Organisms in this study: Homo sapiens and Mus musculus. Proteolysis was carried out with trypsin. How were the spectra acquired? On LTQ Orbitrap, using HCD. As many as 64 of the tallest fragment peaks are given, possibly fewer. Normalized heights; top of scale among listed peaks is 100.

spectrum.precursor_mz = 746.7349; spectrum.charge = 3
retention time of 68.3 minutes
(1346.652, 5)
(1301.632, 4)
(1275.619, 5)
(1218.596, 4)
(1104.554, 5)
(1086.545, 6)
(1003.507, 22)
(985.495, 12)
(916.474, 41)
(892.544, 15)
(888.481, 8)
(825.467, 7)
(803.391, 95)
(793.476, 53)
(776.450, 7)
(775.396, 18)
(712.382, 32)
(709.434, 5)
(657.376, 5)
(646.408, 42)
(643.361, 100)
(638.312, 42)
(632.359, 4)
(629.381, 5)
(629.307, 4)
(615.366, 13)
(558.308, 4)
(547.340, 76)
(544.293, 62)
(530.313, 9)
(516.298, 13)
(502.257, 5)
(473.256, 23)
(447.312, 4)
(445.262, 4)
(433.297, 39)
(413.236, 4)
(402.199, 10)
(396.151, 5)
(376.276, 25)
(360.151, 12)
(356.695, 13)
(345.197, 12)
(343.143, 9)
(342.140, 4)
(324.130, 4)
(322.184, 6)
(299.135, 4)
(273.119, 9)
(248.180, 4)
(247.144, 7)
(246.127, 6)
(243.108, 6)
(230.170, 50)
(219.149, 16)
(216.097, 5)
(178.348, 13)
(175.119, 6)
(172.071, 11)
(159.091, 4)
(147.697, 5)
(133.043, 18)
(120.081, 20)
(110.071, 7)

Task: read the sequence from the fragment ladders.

The precursor at m/z 746.7349, charge 3+, has a neutral mass of 2237.183 Da.

y series, read from the C-terminus, beginning at water plus a proton (19.018):
y1 376.276: +357.258 = K(+229.16)
y2 433.297: +57.021 = G
y3 547.340: +114.043 = N
y4 646.408: +99.068 = V
y5 793.476: +147.068 = F
y6 892.544: +99.068 = V
Step from the final y ion to the whole peptide (MH+): 1345.65 = an unread stretch

b series, read from the N-terminus, beginning at a proton (1.007):
b1 345.197: +344.190 = D with the terminal +229.16
b2 473.256: +128.059 = Q
b3 544.293: +71.037 = A
b4 643.361: +99.068 = V
b5 803.391: +160.030 = C(+57.02)
b6 916.474: +113.083 = L/I
b7 1003.507: +87.033 = S
b8 1104.554: +101.047 = T
b9 1218.596: +114.042 = N
b10 1275.619: +57.023 = G
b11 1346.652: +71.033 = A

The peptide (tmt)-DQAVC(cam)ISTNGAVFVNGK(tmt) is the match, with a theoretical mass of 2237.188 Da. Caveat: nothing in these steps tells L from I.

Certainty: very high
Labelled peaks: 120.08 imm(F); 133.04 imm(C(cam)); 172.07 internal NG; 216.10 internal TN; 219.15 internal VF-CO; 230.17 cleaved tag; 243.11 internal NGA; 247.14 internal VF; 273.12 internal TNG; 345.20 b1; 360.15 internal STNG; 376.28 y1; 433.30 y2; 445.26 a2; 473.26 b2; 516.30 a3; 530.31 y3-NH3; 544.29 b3; 547.34 y3; 615.37 a4; 629.38 y4-NH3; 643.36 b4; 646.41 y4; 775.40 a5; 776.45 y5-NH3; 793.48 y5; 803.39 b5; 888.48 a6; 892.54 y6; 916.47 b6; 985.50 b7-H2O; 1003.51 b7; 1086.55 b8-H2O; 1104.55 b8; 1218.60 b9; 1275.62 b10; 1346.65 b11